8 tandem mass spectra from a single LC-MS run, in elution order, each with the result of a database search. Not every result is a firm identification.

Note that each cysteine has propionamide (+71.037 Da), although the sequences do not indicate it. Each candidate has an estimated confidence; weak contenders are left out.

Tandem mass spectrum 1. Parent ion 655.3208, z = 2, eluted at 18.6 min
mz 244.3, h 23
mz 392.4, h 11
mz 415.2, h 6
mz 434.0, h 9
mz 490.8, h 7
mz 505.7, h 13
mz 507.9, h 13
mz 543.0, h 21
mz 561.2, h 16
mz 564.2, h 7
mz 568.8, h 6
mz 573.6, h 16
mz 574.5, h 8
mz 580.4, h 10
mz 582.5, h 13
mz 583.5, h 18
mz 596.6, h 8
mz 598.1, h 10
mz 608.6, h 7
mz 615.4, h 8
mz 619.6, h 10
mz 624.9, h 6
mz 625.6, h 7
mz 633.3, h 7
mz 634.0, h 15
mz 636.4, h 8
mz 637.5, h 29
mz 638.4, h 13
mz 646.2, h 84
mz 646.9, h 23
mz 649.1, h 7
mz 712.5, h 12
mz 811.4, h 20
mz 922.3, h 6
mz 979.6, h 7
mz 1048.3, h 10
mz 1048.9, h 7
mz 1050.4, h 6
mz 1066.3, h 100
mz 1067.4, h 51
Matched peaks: nothing assigned
Best candidate: no peptide assigned

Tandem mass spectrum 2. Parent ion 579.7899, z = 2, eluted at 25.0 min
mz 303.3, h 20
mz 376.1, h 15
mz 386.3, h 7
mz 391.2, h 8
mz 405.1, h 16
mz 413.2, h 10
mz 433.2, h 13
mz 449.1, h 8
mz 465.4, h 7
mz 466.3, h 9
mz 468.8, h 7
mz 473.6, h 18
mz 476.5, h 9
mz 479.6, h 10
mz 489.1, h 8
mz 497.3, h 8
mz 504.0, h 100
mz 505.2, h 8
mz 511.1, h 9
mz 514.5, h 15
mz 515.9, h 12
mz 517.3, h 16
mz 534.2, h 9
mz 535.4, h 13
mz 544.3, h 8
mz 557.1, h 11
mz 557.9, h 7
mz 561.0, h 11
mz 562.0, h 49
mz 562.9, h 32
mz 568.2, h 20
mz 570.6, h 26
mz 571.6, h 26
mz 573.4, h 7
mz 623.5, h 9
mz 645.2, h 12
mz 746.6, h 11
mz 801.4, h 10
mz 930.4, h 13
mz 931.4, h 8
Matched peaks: y6 (746.6); y8++ (466.3); b4 (413.2); y3-NH3 (386.3); b5-NH3 (511.1); precursor-H2O++ (570.6)
Best candidate: INNADDIVER
ID confidence: 30%
Close rivals: something unlisted, probability 70%

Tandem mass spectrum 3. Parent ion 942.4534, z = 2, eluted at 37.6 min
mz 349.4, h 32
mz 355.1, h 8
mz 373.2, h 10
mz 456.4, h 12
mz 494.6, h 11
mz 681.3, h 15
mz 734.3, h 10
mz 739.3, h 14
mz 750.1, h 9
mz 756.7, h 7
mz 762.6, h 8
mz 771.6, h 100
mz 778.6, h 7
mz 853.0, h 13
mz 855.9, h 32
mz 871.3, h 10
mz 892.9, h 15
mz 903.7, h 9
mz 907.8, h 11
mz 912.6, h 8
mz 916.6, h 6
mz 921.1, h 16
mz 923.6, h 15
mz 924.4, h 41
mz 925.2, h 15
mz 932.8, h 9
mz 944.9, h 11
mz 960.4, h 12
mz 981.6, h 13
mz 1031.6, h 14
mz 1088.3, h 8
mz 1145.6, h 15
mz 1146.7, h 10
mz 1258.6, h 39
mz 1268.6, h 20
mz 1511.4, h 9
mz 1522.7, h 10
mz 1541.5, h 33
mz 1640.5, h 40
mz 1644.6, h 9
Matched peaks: nothing assigned
Best candidate: no reliable match

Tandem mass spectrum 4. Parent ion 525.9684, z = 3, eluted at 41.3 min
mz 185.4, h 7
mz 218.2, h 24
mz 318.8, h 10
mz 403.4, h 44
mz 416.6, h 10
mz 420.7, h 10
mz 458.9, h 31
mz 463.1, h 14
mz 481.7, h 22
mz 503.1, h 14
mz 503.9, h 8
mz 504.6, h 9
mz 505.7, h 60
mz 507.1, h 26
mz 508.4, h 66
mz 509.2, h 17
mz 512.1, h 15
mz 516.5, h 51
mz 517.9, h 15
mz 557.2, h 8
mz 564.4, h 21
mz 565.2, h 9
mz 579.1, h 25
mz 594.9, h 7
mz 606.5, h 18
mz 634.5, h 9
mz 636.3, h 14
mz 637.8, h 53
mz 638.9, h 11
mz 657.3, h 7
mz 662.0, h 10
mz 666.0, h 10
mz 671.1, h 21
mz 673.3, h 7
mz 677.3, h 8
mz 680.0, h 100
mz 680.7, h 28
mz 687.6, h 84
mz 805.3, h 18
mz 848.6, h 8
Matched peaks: y2 (218.2); y10++ (564.4); y11++ (637.8); y12++ (687.6); y12+++ (458.9); b9++ (508.4); b12++ (680.0); b11-H2O++ (606.5); b12-H2O++ (671.1)
Best candidate: TTVFKRPQGLTEAK
ID confidence: 85%
Close rivals: something unlisted, probability 15%
Modified residues: none | Mass error: +3.4 ppm | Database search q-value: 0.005 | Protein: 2-oxoglutarate oxidoreductase (CPZ25_019425, A0A4V1GMI4) | Position in protein: 2-15

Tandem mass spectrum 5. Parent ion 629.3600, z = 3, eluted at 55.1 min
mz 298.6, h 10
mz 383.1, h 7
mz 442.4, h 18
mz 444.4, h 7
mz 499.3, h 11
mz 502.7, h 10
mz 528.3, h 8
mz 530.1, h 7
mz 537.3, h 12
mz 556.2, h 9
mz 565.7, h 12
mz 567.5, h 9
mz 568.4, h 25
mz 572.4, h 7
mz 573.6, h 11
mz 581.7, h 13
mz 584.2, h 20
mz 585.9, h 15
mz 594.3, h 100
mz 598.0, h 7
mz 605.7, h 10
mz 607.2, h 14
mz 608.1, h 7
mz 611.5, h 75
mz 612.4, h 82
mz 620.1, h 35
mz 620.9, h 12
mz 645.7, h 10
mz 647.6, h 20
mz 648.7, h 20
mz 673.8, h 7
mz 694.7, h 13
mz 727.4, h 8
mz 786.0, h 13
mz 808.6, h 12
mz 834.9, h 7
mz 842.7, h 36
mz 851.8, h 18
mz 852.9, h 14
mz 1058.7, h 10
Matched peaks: nothing assigned
Best candidate: unidentified

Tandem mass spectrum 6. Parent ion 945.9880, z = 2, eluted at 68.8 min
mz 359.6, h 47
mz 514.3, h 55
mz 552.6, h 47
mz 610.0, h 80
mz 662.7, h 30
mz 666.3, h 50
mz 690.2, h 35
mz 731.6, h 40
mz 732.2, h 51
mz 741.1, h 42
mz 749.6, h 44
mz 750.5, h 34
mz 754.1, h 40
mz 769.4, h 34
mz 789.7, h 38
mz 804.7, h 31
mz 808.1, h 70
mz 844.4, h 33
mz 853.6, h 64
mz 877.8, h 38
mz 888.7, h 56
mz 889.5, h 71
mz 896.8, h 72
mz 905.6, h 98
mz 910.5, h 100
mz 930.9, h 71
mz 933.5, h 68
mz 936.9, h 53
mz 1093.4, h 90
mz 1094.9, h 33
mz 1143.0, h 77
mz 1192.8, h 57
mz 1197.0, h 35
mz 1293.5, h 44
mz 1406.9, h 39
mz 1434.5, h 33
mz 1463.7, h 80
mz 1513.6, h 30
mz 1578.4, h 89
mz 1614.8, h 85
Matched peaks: nothing assigned
Best candidate: not identified

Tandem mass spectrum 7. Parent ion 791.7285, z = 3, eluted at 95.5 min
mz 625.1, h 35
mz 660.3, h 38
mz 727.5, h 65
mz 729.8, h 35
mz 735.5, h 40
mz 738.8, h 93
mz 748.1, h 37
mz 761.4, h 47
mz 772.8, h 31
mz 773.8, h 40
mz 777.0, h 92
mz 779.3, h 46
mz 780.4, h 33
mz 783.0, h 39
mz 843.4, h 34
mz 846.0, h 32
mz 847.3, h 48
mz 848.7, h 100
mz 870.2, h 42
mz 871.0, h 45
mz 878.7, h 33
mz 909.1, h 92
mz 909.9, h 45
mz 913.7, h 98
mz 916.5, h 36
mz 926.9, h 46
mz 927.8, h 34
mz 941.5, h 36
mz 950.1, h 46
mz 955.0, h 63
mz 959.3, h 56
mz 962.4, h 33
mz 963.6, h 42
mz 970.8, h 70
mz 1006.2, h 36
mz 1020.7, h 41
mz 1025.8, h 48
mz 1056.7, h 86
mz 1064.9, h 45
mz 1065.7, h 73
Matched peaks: nothing assigned
Best candidate: not identified

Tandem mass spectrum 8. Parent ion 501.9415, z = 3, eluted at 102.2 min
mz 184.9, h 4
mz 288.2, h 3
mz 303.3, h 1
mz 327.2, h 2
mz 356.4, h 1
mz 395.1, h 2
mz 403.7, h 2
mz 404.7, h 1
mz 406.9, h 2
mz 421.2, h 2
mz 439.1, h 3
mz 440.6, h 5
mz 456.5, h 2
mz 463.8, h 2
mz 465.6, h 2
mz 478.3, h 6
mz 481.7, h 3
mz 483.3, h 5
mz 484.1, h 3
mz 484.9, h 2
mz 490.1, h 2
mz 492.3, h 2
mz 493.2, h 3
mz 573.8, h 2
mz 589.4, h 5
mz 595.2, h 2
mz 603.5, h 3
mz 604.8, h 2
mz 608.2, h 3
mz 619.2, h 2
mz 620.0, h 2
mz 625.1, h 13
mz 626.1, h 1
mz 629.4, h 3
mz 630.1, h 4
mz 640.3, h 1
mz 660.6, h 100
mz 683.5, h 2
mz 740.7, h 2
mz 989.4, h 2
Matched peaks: nothing assigned
Best candidate: unknown

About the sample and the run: This sample is of Eubacterium maltosivorans origin. Recorded for this sample: material: cells; time: late exponential phase. Enzyme used for proteolysis: trypsin. The mass spectrometer used was LTQ Orbitrap, with CID as the fragmentation method. Fragment m/z values are accurate only to about 0.5.